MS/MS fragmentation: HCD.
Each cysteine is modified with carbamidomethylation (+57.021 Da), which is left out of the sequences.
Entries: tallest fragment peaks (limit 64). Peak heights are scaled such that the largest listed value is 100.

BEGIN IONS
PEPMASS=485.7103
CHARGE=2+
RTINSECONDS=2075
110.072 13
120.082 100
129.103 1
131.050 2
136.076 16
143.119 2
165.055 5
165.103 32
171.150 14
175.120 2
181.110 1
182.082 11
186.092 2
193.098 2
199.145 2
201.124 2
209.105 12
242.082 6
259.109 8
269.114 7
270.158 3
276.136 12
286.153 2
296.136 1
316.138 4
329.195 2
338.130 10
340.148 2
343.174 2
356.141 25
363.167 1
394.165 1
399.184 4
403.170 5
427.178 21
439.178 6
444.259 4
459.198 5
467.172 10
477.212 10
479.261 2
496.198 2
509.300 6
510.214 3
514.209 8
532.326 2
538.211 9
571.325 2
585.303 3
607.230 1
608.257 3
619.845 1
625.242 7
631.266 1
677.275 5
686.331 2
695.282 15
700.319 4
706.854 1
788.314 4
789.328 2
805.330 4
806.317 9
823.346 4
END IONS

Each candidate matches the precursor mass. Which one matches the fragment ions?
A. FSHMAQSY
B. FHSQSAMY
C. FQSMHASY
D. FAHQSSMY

Answer: C
Count the b and y ions that match: 4 for A, 3 for B, 12 for C and 3 for D.

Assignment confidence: 99%
Peak assignments: 110.072 Imm-H, 120.082 Imm-F, 136.076 Imm-Y, 181.110 internal HA-28, 182.082 y1, 209.105 internal HA, 259.109 b2-17, 269.114 y2, 276.136 b2, 296.136 internal HAS, 316.138 b5^2, 338.130 internal SMH-18, 340.148 y3, 356.141 internal SMH, 363.167 b3, 403.170 y7-18^2, 427.178 internal SMHA, 459.198 y4-18, 477.212 y4, 608.257 y5, 631.266 b5, 677.275 y6-18, 695.282 y6, 789.328 b7, 805.330 y7-18, 806.317 y7-17, 823.346 y7